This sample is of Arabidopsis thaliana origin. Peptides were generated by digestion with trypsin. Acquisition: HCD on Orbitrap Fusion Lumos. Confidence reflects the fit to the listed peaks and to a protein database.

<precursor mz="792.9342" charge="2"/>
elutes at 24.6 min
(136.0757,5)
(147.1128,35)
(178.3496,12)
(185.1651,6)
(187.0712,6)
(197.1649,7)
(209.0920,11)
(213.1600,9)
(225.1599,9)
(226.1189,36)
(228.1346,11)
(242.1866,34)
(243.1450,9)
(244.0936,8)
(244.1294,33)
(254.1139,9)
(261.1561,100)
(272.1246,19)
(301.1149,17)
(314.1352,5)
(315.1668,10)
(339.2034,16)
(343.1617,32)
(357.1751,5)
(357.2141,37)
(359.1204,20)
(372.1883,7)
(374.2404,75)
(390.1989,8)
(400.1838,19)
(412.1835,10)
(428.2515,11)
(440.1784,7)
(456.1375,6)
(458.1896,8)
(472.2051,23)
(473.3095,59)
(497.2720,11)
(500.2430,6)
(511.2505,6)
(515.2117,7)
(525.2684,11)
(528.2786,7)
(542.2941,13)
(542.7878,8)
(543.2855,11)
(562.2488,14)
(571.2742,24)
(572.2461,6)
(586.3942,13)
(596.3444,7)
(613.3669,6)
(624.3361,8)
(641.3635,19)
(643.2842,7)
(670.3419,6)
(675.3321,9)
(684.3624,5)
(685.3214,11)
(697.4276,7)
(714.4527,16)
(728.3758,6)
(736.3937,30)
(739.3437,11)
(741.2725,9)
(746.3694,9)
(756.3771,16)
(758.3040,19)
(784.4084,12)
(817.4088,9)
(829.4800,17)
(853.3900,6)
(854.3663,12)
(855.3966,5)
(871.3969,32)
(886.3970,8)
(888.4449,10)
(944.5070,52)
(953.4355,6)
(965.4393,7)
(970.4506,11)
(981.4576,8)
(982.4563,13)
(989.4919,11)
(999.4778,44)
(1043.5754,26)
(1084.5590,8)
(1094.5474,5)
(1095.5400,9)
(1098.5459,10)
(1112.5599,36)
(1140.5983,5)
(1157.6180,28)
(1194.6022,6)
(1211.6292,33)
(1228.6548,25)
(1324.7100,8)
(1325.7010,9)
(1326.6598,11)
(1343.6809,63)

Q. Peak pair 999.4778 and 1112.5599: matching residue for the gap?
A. The match is leucine or isoleucine (L/I): gap 113.0821, residue mass 113.0841.

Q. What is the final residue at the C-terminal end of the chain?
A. Residue: lysine (K).

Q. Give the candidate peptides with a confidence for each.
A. LKDANVDDQIVLNK
Probability correct: 0.99

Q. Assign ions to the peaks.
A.
147.1128 → y1 +K
261.1561 → y2 +N
374.2404 → y3 +L
473.3095 → y4 +V
586.3942 → y5 +I
714.4527 → y6 +Q
829.4800 → y7 +D
944.5070 → y8 +D
1043.5754 → y9 +V
1157.6180 → y10 +N
1228.6548 → y11 +A
1343.6809 → y12 +D
736.3937 → y13++ +K
242.1866 → b2 +LK
357.2141 → b3 +D
428.2515 → b4 +A
542.2941 → b5 +N
641.3635 → b6 +V
999.4778 → b9 +DDQ
500.2430 → b9++
1112.5599 → b10 +I
1211.6292 → b11 +V
1324.7100 → b12 +L
243.1450 → y2-H2O
244.1294 → y2-NH3
697.4276 → y6-NH3
1140.5983 → y10-NH3
1326.6598 → y12-NH3
225.1599 → b2-NH3
339.2034 → b3-H2O
525.2684 → b5-NH3
624.3361 → b6-NH3
981.4576 → b9-H2O
982.4563 → b9-NH3
1094.5474 → b10-H2O
1095.5400 → b10-NH3
1194.6022 → b11-NH3
613.3669 → a6
1084.5590 → a10
185.1651 → int IV-CO
187.0712 → int DA
213.1600 → int IV
228.1346 → int LN
244.0936 → int DQ
301.1149 → int DAN
315.1668 → int KDA
357.1751 → int DQI
359.1204 → int DDQ
400.1838 → int DANV
458.1896 → int VDDQ
472.2051 → int DDQI

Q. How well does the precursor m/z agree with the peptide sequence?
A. Error +1.2 ppm vs. calculated m/z 792.9332.

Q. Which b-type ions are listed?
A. b2, b3, b4, b5, b6, b9, b10, b11 and b12.

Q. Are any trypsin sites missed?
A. It contains 1, located after K2.

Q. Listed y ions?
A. y1, y2, y3, y4, y5, y6, y7, y8, y9, y10, y11, y12 and y13.